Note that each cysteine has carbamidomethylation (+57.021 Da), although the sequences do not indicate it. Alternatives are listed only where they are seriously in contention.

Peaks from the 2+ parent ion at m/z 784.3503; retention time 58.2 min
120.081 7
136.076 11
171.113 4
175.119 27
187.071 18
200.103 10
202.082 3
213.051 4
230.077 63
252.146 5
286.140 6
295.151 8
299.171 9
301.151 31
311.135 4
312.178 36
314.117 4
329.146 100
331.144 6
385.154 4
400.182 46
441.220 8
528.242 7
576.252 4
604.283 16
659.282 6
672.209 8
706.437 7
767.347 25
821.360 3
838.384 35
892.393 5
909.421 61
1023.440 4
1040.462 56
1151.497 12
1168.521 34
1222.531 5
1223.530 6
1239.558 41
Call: [+43.0058]-GEVAQMAAYYEHR
Confidence: near certain, 99%
Formula: C67H98N20O22S; Calculated monoisotopic mass: 1566.6885 Da; Precursor error: -1.6 ppm; Cleavages seen: 11 of 12; Residues whose order the peaks leave open: G1-E2
Interpreted peaks: 329.146 (b3), 230.077 (b2), 909.421 (y7), 1040.462 (y8), 400.182 (b4), 1239.558 (y10), 312.178 (y2), 838.384 (y6), 1168.521 (y9), 301.151 (a3), 175.119 (y1), 767.347 (y5), 604.283 (y4), 1151.497 (y9-NH3), 136.076 (Y immonium), 200.103 (internal AQ), 299.171 (internal VAQ), 441.220 (y3), 295.151 (y2-NH3), 528.242 (b5), 659.282 (b6), 331.144 (internal AQM), 1223.530 (y10-NH3 isotope), 892.393 (y7-NH3), 1222.531 (y10-NH3), 576.252 (y9-NH3 2+), 1023.440 (y8-NH3), 311.135 (b3-H2O), 171.113 (internal VA), 202.082 (a2), 821.360 (y6-NH3)

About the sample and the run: Species of origin: Homo sapiens. Experimental condition: clinical group: histologically normal; time: adult; material: CD4+ T cells; extract: basic reversed-phase peptide fractionation; method: basic reversed-phase fractionation, LTQ Orbitrap Elite; fraction: 16. Proteolysis: trypsin. Fragmentation mode: HCD.